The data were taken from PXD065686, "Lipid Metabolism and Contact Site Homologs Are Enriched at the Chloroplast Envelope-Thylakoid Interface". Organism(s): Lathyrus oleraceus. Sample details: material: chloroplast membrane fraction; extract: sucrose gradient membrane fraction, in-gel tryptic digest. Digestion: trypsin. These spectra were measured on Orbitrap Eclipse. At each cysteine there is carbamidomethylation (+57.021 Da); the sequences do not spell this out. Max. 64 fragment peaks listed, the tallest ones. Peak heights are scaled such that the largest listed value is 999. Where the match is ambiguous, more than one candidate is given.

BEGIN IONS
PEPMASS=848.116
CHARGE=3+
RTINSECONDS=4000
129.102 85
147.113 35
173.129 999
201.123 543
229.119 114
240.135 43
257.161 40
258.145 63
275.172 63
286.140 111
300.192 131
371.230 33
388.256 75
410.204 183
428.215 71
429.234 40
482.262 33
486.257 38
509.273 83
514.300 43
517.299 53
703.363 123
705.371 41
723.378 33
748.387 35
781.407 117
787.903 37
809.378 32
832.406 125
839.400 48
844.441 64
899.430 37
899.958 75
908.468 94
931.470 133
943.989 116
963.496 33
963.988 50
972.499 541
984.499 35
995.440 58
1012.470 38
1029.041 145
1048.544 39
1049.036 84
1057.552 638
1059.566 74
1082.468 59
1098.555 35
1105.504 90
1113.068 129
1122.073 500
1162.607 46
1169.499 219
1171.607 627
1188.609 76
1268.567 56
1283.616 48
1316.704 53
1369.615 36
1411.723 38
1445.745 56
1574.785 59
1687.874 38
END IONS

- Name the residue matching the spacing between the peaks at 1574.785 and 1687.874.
  That is a gap of 113.089, so it matches leucine or isoleucine (L/I) (residue mass 113.084).

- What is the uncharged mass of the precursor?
  Applying (m/z − 1.00728) × 3 yields 2541.326 Da.

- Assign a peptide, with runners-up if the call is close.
  TVVEGLGAQLEEKEKVEGEELQK
Posterior probability: 0.99

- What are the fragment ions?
  y1-H2O (129.102) | y1 (147.113) | a2 (173.129) | b2 (201.123) | int(VE) (229.119) | y2-H2O (257.161) | y2-NH3 (258.145) | y2 (275.172) | int(VEG) (286.140) | b3 (300.192) | y3-NH3 (371.230) | y3 (388.256) | b4 (429.234) | b5 (486.257) | y4 (517.299) | y6 (703.363) | y12²⁺ (723.378) | y20³⁺ (748.387) | y21³⁺ (781.407) | y13²⁺ (787.903) | y7 (832.406) | y14²⁺ (844.441) | y15-NH3²⁺ (899.958) | y15²⁺ (908.468) | y8 (931.470) | y16²⁺ (943.989) | y17-H2O²⁺ (963.496) | y17-NH3²⁺ (963.988) | y17²⁺ (972.499) | y18²⁺ (1029.041) | y19-H2O²⁺ (1048.544) | y19-NH3²⁺ (1049.036) | y19²⁺ (1057.552) | y9 (1059.566) | y20-H2O²⁺ (1113.068) | y20²⁺ (1122.073) | y21-H2O²⁺ (1162.607) | y21²⁺ (1171.607) | y10 (1188.609) | y11 (1316.704) | y12 (1445.745) | y13 (1574.785) | y14 (1687.874)